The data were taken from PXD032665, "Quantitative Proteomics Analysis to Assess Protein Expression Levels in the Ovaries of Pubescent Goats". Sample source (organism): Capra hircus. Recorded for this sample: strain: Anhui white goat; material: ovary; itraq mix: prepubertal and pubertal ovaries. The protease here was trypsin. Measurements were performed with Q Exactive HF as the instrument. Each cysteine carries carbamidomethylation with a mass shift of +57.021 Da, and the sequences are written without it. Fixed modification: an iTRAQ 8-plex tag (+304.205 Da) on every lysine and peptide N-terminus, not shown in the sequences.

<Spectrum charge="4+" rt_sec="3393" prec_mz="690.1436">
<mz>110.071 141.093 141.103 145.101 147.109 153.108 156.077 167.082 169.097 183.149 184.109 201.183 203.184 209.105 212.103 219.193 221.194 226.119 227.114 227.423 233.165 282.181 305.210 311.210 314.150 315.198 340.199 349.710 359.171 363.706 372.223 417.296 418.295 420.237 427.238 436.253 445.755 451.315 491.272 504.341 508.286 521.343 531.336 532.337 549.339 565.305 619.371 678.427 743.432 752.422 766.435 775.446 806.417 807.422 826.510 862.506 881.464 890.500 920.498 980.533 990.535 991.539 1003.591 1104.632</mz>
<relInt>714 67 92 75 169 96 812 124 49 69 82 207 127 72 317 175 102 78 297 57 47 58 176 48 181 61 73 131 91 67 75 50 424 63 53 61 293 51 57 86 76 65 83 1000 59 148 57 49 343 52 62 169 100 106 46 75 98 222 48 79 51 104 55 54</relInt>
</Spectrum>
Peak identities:
110.071	Imm-H
141.103	internal-PA-28
156.077	y1
169.097	internal-PA
184.109	internal-NP-28
212.103	internal-NP
226.119	internal-GPA
227.114	y2
282.181	internal-PAL
305.210	cleaved tag
340.199	y3
359.171	internal-PNF
418.295	b1
436.253	internal-PLGPA
504.341	a2
508.286	y5
532.337	b2
549.339	internal-PLGPAL
565.305	y6
619.371	internal-GKE
743.432	b4
752.422	internal-DFGK
766.435	internal-FGKE
775.446	y8
862.506	a5
890.500	b5
1003.591	b6
Match: LNPNFLVDFGKEPLGPALAH
Estimated confidence: 0.99
Chemical formula: C115[13C]14H201N31[15N]2O33; Calculated mass: 2756.5475 Da; Error: -0.8 ppm; Cleavages seen: 11 of 19; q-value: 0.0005; Observed mass: 2756.545 Da; Termini: one end was not made by the enzyme; Order taken from the database: P3-N4, V7-E12, P13-L14, P16-A17